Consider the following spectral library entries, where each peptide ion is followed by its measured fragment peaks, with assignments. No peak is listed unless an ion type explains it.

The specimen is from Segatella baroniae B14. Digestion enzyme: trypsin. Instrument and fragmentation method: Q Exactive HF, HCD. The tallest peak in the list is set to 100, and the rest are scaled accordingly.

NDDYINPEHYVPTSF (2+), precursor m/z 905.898
136.075	56	immonium Y
166.086	20	y1
171.113	35	internal-PT-CO
181.097	15	internal-PT-H2O
189.087	12	internal-TS
199.107	47	internal-PT
230.077	50	b2
235.106	21	y2-H2O
251.102	22	internal-DY-CO
253.118	37	y2
268.129	25	internal-PTS-H2O
279.098	12	internal-DY
286.138	13	internal-PTS
345.103	62	b3
354.166	16	y3
364.160	11	internal-PEH
433.209	11	y4-H2O
451.218	96	y4
480.169	17	a4
508.165	33	b4
527.224	26	internal-PEHY
621.253	12	b5
626.293	49	internal-PEHYV
1076.502	19	y9
1098.450	30	b9
1190.545	13	y10
1233.509	22	a10
1261.509	75	b10
1332.582	23	a11
1343.553	16	b11-NH3
1360.577	100	b11
P(correct): 0.99